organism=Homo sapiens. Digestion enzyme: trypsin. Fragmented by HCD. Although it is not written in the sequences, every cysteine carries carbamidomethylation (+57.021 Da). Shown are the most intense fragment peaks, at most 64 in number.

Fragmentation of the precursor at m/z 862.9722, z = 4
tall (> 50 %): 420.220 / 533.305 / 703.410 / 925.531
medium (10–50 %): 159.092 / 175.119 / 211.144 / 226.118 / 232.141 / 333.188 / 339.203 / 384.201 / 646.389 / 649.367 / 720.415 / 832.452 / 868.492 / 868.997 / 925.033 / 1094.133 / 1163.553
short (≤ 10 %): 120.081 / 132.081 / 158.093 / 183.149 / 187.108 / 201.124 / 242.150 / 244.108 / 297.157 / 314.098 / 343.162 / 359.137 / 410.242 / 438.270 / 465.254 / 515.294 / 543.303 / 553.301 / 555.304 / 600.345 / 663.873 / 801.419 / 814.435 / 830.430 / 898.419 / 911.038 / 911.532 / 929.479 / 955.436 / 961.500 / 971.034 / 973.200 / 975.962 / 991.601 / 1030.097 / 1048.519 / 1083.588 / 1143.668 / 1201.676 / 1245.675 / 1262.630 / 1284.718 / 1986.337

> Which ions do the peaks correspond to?
175.119 → y1 +R
232.141 → y2 +G
333.188 → y3 +T
420.220 → y4 +S
533.305 → y5 +L
646.389 → y6 +L
703.410 → y7 +G
832.452 → y8 +E
961.500 → y9 +E
1048.519 → y10 +S
1163.553 → y11 +D
1262.630 → y12 +V
543.303 → b10(2+)
663.873 → b12(2+) +LQ
720.415 → b13(2+) +L
868.492 → b16(2+) +PQA
925.033 → b17(2+) +L
1030.097 → b19(2+) +PI
1094.133 → b20(2+) +Q
1143.668 → b21(2+) +V
158.093 → y1-NH3
515.294 → y5-H2O
814.435 → y8-H2O
183.149 → LP-CO internal
201.124 → LS internal
211.144 → LP internal
226.118 → PQ internal
242.150 → LQ internal
297.157 → PQA internal
339.203 → QLP internal
343.162 → QVD internal
410.242 → LPQA internal
438.270 → PIQV internal
553.301 → PIQVD internal
120.081 → immonium F
868.997 → b16(2+) isotope
925.531 → b17(2+) isotope

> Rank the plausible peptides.
RRQAGAAFQVLQLPQALPIQVDSEEGLLSTGR
Certainty: 99%
Could also be: n/a

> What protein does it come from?
Protocadherin-12 (PCDH12, Q9NPG4), residues 59 to 90.

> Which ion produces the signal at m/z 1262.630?
m/z 1262.630: y12, the last 12 residues (VDSEEGLLSTGR), charge 1+.

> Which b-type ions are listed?
b10, b12, b13, b16, b17, b19, b20 and b21.

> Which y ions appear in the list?
y1, y2, y3, y4, y5, y6, y7, y8, y9, y10, y11 and y12.